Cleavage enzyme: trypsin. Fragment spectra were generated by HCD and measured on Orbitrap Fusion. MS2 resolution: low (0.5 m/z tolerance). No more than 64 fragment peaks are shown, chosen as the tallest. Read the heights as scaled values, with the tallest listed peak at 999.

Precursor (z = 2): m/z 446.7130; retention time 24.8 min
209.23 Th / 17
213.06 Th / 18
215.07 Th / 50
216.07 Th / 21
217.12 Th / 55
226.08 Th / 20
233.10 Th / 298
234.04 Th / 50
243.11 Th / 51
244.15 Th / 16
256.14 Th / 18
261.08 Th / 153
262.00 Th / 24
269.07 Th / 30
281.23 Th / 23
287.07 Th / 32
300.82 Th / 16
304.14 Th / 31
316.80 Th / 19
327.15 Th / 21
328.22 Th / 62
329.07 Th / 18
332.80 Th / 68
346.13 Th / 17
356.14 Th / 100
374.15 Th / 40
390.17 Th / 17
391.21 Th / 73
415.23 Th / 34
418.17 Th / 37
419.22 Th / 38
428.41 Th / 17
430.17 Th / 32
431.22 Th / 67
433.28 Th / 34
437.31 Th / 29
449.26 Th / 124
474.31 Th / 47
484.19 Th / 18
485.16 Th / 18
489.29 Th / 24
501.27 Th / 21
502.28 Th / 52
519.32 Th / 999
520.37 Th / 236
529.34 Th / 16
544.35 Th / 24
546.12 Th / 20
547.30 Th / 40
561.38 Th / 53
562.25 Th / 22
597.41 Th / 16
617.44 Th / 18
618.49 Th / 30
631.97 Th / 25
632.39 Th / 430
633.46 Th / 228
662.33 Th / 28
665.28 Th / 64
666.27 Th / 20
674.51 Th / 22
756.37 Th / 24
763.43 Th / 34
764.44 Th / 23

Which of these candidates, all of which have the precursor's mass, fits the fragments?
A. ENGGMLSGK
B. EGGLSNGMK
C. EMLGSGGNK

Best fit: C
Tally of matched b and y ions: 4 for A, 4 for B and 7 for C.

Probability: 85%
Other possibilities: EMIAGSER (confidence 5%)
Peak labels (first sequence): 519.32 y_6, 632.39 y_7, 763.43 y_8, 261.08 b_2, 374.15 b_3, 431.22 b_4, 502.28 y_6-NH3, 356.14 b_3-H2O, 233.10 a_2, 547.30 a_6, 520.37 y_6+i, 633.46 y_7+i